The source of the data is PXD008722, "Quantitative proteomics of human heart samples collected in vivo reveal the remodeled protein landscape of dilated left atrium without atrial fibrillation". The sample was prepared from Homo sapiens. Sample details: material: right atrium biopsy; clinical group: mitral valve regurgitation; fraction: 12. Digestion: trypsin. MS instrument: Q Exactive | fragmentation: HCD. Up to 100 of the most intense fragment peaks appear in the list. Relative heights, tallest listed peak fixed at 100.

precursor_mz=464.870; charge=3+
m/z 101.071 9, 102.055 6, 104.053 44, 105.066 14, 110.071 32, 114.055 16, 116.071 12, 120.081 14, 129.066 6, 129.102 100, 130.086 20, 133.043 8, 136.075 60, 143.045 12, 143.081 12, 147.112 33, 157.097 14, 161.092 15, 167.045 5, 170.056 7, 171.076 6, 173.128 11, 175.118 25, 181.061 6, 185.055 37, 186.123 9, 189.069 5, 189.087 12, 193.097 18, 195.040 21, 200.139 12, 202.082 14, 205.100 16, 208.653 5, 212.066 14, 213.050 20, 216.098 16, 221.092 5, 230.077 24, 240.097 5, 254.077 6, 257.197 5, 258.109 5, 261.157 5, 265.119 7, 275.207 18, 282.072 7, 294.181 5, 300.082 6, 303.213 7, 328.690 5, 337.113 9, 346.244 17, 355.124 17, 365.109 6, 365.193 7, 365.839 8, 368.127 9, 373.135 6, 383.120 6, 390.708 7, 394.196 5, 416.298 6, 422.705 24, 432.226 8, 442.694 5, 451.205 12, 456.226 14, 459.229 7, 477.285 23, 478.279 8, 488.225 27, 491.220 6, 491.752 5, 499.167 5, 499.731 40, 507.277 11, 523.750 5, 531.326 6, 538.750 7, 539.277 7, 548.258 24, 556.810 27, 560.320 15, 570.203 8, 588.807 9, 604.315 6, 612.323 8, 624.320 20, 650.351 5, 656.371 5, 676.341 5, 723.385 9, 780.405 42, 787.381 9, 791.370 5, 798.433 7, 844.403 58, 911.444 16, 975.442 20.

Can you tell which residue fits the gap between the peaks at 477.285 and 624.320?
The gap is 147.035, which matches methionine (M) with oxidation, residue mass 147.035.

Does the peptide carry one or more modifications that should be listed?
Yes; oxidation on M8.

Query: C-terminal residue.
Lysine, written K.

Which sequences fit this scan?
1) DNSTMGYM(+15.99)MAKK | 0.95

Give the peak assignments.
* 147.112 = y1
* 275.207 = y2
* 346.244 = y3
* 477.285 = y4
* 624.320 = y5
* 787.381 = y6
* 394.196 = y6++
* 844.403 = y7
* 422.705 = y7++
* 975.442 = y8
* 488.225 = y8++
* 538.750 = y9++
* 230.077 = b2
* 129.102 = y1-H2O
* 130.086 = y1-NH3
* 257.197 = y2-H2O
* 560.320 = y5-CH4SO
* 723.385 = y6-CH4SO
* 780.405 = y7-CH4SO
* 390.708 = y7-CH4SO++
* 911.444 = y8-CH4SO
* 456.226 = y8-CH4SO++
* 212.066 = b2-H2O
* 213.050 = b2-NH3
* 300.082 = b3-NH3
* 202.082 = a2
* 368.127 = internal GYM(+15.99)
* 499.167 = internal MGYM(+15.99)
* 104.053 = immonium M
* 136.075 = immonium Y

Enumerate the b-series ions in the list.
b2.

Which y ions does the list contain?
y1, y2, y3, y4, y5, y6, y7, y8 and y9.

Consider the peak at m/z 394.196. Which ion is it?
m/z 394.196 is identified as y6++, representing the last 6 residues (YMMAKK), charge 2+.